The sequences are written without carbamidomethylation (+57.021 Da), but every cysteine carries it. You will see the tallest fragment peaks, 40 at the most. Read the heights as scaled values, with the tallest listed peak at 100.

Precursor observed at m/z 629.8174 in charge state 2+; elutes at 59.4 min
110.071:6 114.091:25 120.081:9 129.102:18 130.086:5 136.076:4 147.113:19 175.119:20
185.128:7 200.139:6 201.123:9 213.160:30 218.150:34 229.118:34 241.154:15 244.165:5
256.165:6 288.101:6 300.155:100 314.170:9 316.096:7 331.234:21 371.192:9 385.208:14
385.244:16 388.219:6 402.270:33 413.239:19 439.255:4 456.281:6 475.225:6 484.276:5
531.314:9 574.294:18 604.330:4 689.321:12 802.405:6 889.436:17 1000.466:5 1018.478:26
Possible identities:
  [+42.0106]-VVESLDVGQDR (confidence 0.99)
Modifications: acetylation on the N-terminus | Molecular formula: C52H87N15O21 | Precursor error: +0.1 ppm | Share of listed intensity explained: 32% | Cleavages seen: 7 of 10 | Source protein: Collagen alpha-3(VI) chain (COL6A3, P12111) | Residues: 1054-1064 | Neutral mass: 1257.620 Da | Residues whose order the peaks leave open: V1-V2, G8-D10
Assignments:
ion	m/z
a(1)	114.091
y(1)	175.119
a(2)	213.160
b(2)	241.154
internal LDVG	385.208
y(4)	475.225
y(5)	574.294
y(6)	689.321
y(7)	802.405
y(8)	889.436
y(9)-H2O	1000.466
y(9)	1018.478

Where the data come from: Derived from Homo sapiens. Sample conditions: clinical group: histologically normal; time: adult; material: testis; extract: SDS-PAGE gel protein fractionation; method: gel fractionation, LTQ Orbitrap Elite; fraction: 04. Proteins were subjected to digestion with trypsin. Spectra were acquired by HCD fragmentation.